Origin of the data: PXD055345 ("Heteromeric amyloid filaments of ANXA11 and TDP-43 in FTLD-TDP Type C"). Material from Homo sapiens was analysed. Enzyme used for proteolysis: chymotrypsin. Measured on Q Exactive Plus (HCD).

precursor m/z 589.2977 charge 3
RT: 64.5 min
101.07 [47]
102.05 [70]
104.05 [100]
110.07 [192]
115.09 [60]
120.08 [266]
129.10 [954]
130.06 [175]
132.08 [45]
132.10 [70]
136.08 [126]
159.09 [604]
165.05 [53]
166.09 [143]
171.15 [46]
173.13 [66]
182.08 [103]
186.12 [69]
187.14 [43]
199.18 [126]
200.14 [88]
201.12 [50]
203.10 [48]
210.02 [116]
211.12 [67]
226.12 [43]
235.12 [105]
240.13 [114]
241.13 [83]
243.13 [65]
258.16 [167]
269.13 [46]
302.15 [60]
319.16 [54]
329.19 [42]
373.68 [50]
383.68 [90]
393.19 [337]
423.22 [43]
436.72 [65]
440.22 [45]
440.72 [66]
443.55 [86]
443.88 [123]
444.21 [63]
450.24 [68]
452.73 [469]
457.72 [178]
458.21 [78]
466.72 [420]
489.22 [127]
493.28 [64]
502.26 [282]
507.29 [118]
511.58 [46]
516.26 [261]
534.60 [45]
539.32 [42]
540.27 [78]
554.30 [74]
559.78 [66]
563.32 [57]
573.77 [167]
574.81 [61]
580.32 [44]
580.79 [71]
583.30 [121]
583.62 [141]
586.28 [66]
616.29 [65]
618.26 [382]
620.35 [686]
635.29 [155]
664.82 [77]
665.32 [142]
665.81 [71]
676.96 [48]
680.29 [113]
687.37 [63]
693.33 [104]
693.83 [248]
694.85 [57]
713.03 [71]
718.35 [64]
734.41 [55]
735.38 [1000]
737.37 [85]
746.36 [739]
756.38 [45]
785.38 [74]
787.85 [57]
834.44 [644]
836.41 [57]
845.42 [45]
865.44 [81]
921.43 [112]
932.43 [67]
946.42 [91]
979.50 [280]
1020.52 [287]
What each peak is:
- 166.09: y1 +F
- 450.24: y3 +RQ
- 563.32: y4 +I
- 620.35: y5 +G
- 735.38: y6 +D
- 834.44: y7 +V
- 1020.52: y8 +W
- 574.81: y9++ +K
- 329.19: b3 +ART
- 489.22: b4 +C(cam)
- 618.26: b5 +E
- 746.36: b6 +K
- 373.68: b6++
- 932.43: b7 +W
- 466.72: b7++
- 516.26: b8++ +V
- 573.77: b9++ +D
- 718.35: y6-NH3
- 502.26: y8-NH3++
- 211.12: b2-NH3
- 457.72: b7-H2O++
- 458.21: b7-NH3++
- 583.30: precursor-H2O+++
- 583.62: precursor-NH3+++
- 101.07: imm. Q
- 102.05: imm. E
- 120.08: imm. F
- 159.09: imm. W
Putative peptide: ARTC(cam)EKWVDGIRQF
Estimated confidence: 0.99
Calculated monoisotopic mass: 1764.8730 Da
Bond coverage: 10 of 13
Protein match: Serine hydrolase BPHL (BPHL, Q86WA6)